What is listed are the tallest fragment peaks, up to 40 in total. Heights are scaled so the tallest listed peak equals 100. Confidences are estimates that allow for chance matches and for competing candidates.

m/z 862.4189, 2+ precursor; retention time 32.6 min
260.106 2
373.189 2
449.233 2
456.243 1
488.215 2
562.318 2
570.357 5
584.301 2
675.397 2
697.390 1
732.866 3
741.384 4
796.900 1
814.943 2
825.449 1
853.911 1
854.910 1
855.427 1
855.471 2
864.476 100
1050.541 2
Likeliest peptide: MQLDWSEYTPTKPK, probable
Mods: none
Formula: C78H118N18O24S
Calculated monoisotopic mass: 1722.8287 Da
Precursor mass error: -3.2 ppm
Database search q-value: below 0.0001
Observed mass: 1722.823 Da
Residues whose order the peaks leave open: S6-T9, P10-K14
Peaks accounted for:
y_5: 570.357
y_9: 1050.541
y_12 2+: 732.866
y_13 2+: 796.900
b_2: 260.106
b_3: 373.189
b_4: 488.215
parent-NH3 2+: 853.911

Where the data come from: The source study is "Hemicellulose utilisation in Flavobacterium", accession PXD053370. The analysed material came from Flavobacterium sp. F52. Proteins were subjected to digestion with trypsin. For these measurements the instrument was Orbitrap Fusion.